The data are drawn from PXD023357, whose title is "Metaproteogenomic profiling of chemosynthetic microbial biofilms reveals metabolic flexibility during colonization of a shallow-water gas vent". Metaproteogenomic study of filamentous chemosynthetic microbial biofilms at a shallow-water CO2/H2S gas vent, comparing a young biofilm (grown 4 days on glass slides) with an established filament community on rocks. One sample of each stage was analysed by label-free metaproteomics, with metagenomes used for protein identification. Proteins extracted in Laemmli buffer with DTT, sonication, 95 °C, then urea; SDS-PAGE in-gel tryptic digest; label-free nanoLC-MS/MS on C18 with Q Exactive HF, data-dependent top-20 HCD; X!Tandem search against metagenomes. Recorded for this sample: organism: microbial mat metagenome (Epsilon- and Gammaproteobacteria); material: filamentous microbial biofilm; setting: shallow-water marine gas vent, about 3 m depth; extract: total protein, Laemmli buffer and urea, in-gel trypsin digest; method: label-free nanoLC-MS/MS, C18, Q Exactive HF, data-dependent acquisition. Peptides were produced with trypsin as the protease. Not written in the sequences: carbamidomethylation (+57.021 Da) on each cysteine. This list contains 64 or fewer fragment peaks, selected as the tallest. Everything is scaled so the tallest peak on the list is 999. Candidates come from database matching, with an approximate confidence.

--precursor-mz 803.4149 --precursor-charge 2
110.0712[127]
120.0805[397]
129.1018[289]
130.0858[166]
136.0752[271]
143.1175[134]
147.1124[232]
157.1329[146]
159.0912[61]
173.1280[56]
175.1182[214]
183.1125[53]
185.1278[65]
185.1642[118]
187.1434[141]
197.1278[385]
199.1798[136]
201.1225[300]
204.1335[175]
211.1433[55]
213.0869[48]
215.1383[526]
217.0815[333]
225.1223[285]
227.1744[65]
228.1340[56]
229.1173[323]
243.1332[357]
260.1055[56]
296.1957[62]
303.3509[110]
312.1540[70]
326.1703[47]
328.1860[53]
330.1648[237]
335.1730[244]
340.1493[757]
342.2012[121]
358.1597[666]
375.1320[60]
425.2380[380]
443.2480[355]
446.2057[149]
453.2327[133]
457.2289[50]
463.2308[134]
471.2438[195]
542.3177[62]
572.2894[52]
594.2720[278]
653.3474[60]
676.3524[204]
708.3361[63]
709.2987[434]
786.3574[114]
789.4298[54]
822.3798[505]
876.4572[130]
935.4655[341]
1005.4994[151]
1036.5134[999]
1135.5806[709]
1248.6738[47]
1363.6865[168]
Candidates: {"ELDIVTLLDMQMGK": "99%"}
Mods: none
Calculated mass: 1604.8154 Da
Precursor error: -0.1 ppm
Explained intensity: 70%
Bond coverage: 12 of 13
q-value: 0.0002
Observed mass: 1604.815 Da
Annotated peaks:
129.1018: y1-H2O
130.0858: y1-NH3
147.1124: y1
173.1280: internal VT-CO
183.1125: internal VT-H2O
199.1798: internal LL-CO
201.1225: internal VT
204.1335: y2
215.1383: a2
225.1223: b2-H2O
227.1744: internal LL
229.1173: internal LD
243.1332: b2
260.1055: internal MQ
328.1860: internal DIV
330.1648: a3
335.1730: y3
340.1493: b3-H2O
342.2012: internal LDI
358.1597: b3
375.1320: internal DMQ
443.2480: a4
446.2057: y4-NH3
453.2327: b4-H2O
463.2308: y4
471.2438: b4
594.2720: y5
653.3474: b6-H2O
709.2987: y6
822.3798: y7
935.4655: y8
1036.5134: y9
1135.5806: y10
1248.6738: y11
1363.6865: y12